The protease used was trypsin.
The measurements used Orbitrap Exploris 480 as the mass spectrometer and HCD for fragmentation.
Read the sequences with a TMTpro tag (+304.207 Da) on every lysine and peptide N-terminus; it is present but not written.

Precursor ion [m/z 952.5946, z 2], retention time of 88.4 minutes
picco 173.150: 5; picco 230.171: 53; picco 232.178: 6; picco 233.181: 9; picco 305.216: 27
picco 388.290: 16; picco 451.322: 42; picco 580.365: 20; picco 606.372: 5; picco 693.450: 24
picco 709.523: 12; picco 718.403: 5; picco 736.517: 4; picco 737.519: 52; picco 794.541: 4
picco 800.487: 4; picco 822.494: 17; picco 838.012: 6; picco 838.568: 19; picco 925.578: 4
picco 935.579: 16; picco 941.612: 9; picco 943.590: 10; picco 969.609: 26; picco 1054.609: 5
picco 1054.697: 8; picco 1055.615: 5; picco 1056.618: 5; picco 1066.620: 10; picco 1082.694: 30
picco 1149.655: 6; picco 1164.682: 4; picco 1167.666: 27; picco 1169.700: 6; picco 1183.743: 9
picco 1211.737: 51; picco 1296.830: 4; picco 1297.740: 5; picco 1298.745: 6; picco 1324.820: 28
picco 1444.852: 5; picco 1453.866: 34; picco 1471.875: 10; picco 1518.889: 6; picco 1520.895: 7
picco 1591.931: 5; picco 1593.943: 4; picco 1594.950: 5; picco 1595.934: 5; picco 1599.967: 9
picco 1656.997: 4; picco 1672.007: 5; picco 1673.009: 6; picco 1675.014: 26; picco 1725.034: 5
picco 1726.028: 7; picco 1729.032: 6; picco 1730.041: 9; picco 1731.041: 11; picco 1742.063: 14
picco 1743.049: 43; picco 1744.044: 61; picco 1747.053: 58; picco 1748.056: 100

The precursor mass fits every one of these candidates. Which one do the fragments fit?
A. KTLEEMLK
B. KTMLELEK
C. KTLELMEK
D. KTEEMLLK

Option B: KTMLELEK.

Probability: 0.99
Fragment annotation:
305.216  intact tag
451.322  y1
580.365  y2
606.372  b5(2+)
693.450  y3
709.523  a1
737.519  b1
822.494  y4
838.568  b2
935.579  y5
941.612  a3
943.590  prec-H2O(2+)
969.609  b3
1054.697  a4
1066.620  y6
1082.694  b4
1149.655  y7-H2O
1167.666  y7
1183.743  a5
1211.737  b5
1296.830  a6
1324.820  b6
1453.866  b7